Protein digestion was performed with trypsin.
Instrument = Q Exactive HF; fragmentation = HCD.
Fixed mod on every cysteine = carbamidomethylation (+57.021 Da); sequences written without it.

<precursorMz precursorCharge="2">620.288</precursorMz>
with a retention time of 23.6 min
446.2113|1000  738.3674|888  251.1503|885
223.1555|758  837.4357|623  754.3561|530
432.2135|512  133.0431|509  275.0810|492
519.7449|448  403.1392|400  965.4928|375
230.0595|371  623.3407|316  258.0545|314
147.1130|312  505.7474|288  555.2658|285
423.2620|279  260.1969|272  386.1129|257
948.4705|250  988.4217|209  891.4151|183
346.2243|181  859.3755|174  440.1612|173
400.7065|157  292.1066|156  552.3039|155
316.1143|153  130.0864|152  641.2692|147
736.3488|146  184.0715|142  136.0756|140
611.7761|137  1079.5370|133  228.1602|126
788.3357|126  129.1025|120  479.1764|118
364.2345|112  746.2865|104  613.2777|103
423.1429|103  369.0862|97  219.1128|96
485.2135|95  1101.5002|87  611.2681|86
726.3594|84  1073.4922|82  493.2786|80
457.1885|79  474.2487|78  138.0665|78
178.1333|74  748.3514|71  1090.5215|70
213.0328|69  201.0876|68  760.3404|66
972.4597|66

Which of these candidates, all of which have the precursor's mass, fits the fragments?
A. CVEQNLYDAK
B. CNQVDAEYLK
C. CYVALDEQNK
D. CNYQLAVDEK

Option B, CNQVDAEYLK. Ion matches (b and y): 2 for A, 11 for B, 2 for C and 4 for D.

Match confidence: 99%
Peak assignments: y1 +K = 147.11; y2 +L = 260.20; y3 +Y = 423.26; y4 +E = 552.30; y5 +A = 623.34; y6 +D = 738.37; y7 +V = 837.44; y8 +Q = 965.49; y9 +N = 1079.54; b2 +CN = 275.08; b3 +Q = 403.14; y1-H2O = 129.10; y1-NH3 = 130.09; y8-NH3 = 948.47; y8-H2O^2 = 474.25; b2-NH3 = 258.05; b3-NH3 = 386.11; a1 = 133.04; prec-NH3^2 = 611.78; int DAE = 316.11; int DAEY = 479.18; immonium Y = 136.08